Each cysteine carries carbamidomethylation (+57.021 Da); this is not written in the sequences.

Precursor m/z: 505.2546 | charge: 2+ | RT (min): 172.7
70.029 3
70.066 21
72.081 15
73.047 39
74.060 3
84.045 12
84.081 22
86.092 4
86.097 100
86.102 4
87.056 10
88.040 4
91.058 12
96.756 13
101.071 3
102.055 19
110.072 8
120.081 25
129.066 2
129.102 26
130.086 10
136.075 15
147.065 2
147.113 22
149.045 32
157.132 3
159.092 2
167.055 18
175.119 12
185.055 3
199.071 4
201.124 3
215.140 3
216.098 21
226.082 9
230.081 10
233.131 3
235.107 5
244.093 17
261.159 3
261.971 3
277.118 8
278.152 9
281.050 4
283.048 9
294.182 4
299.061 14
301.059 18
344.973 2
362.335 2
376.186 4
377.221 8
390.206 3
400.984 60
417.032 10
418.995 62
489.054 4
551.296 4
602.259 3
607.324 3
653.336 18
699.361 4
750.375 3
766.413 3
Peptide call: NEIFEVMK (95%)
Formula: C45H72N10O14S
Mass error: -0.4 ppm
Explained intensity: 44%
Backbone bonds with an ion: 5 of 7
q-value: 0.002
Labelled peaks:
- 72.081: Imm-V
- 84.045: Imm-E-H2O
- 84.081: Imm-K-NH3
- 86.097: Imm-L/I
- 87.056: a1
- 102.055: Imm-E
- 120.081: Imm-F
- 129.102: y1-H2O
- 130.086: y1-NH3
- 147.113: y1
- 216.098: a2
- 226.082: b2-H2O
- 244.093: b2
- 278.152: y2
- 376.186: int(FEV)
- 377.221: y3
- 653.336: y5
- 766.413: y6

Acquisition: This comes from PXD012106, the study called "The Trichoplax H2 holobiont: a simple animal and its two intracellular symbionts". The biological material was derived from Trichoplax sp. H2. Recorded for this sample: material: whole animals. Protein cleavage by trypsin. Fragmentation: HCD; instrument: Q Exactive.